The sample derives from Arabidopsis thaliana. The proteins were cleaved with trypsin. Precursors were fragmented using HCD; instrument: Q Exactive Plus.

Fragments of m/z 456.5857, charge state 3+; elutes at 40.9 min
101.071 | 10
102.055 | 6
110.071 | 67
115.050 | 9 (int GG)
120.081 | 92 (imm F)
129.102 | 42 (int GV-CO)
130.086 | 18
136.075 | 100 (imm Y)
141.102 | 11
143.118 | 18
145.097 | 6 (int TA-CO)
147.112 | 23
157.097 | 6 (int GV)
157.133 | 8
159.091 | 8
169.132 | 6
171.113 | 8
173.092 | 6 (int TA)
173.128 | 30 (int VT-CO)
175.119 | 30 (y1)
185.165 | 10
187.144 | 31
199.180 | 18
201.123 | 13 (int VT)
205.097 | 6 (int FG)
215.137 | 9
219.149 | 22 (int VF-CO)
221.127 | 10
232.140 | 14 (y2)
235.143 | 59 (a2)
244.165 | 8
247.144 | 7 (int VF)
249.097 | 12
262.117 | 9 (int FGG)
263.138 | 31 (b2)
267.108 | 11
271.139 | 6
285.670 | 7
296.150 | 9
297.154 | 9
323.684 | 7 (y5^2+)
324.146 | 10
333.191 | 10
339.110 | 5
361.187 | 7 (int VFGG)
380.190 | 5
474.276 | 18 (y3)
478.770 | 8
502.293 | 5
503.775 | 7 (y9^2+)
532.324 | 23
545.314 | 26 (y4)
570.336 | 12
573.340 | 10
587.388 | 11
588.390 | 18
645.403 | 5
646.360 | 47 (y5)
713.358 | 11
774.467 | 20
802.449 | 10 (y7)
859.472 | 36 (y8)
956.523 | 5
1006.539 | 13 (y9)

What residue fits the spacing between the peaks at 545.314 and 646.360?
A residue mass of 101.048, that of threonine (T), matches the observed gap of 101.046.

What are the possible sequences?
1. VYVFGGVTAK[GG]GR, probability 99%